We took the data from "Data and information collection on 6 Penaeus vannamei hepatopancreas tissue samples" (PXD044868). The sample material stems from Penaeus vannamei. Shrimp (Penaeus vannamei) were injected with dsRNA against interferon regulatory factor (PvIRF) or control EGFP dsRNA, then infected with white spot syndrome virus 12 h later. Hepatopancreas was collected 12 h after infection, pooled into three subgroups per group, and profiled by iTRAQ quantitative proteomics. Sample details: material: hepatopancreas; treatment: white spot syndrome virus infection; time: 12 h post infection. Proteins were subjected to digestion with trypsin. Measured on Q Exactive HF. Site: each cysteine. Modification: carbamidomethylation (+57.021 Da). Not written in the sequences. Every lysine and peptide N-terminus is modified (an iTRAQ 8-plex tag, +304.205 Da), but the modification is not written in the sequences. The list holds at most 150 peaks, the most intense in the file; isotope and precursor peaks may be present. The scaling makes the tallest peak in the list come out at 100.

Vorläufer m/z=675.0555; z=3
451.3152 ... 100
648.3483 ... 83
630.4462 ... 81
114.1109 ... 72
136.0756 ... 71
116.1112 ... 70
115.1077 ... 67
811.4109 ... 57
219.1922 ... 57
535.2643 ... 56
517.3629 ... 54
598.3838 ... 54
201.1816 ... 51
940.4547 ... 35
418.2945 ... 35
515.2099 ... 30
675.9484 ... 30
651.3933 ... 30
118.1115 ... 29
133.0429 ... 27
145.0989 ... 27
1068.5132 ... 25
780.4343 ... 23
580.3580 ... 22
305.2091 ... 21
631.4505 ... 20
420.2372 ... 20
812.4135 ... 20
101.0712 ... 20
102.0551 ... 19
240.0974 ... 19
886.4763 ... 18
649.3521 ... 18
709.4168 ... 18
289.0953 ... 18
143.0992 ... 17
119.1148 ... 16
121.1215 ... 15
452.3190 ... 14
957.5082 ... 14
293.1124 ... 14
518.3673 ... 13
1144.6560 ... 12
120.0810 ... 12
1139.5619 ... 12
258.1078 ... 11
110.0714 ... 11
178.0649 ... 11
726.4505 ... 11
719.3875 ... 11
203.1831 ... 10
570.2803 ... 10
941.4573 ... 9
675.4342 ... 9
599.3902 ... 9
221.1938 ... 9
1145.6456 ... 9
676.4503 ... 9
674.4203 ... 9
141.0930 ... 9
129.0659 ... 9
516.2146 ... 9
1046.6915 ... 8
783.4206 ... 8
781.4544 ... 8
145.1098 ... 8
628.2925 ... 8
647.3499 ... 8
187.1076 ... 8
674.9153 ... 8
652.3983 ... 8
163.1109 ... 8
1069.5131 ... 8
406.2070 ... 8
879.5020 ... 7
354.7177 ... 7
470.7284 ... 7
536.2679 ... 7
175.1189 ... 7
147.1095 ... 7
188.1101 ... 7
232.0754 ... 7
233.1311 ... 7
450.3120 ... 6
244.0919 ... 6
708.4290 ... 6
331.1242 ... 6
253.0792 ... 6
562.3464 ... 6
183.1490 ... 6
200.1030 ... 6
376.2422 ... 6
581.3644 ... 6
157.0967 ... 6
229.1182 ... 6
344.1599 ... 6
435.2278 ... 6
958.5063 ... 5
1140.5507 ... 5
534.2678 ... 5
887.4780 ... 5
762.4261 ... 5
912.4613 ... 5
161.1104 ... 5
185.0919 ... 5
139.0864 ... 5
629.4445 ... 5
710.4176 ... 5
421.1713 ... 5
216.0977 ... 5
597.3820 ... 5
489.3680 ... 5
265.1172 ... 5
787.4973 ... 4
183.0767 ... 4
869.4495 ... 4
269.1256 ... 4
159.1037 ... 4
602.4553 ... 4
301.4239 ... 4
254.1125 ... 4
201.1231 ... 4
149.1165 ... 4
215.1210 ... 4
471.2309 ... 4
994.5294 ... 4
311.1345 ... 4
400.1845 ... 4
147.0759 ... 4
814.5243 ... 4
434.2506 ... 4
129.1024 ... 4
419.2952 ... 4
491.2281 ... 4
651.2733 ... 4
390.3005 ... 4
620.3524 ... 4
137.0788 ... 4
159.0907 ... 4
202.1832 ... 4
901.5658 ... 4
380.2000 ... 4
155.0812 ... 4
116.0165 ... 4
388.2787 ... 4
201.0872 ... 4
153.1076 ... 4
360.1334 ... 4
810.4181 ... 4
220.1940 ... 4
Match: LVLPSSQDVEAEK, 99%
Modifications: only the fixed ones; Elemental formula: C75[13C]14H151N21[15N]2O29; Theoretical neutral mass: 2022.1458 Da; Mass error: -0.6 ppm; Matched intensity: 38%; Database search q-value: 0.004; Protein match: Beta-thymosin 3 (C7M84_021315, A0A423U8V3); Taxon: Penaeus vannamei; Measured neutral mass: 2022.145 Da
Peak assignments: 451.3152 -> y1, 630.4462 -> b3, 114.1109 -> reporter, 116.1112 -> reporter, 115.1077 -> reporter, 517.3629 -> b2, 418.2945 -> b1, 515.2099 -> int(PSSQD), 651.3933 -> y3, 118.1115 -> reporter, 780.4343 -> y4, 580.3580 -> y2, 305.2091 -> intact tag, 631.4505 -> b3 isotope, 101.0712 -> Q immonium, 102.0551 -> E immonium, 119.1148 -> reporter, 121.1215 -> reporter, 452.3190 -> y1 isotope, 518.3673 -> b2 isotope, 516.2146 -> int(PSSQD) isotope, 652.3983 -> y3 isotope, 879.5020 -> y5, 331.1242 -> int(SQD), 562.3464 -> y2-H2O, 581.3644 -> y2 isotope, 762.4261 -> y4-H2O, 489.3680 -> a2, 602.4553 -> a3, 994.5294 -> y6, 814.5243 -> b5, 419.2952 -> b1 isotope, 390.3005 -> a1, 901.5658 -> b6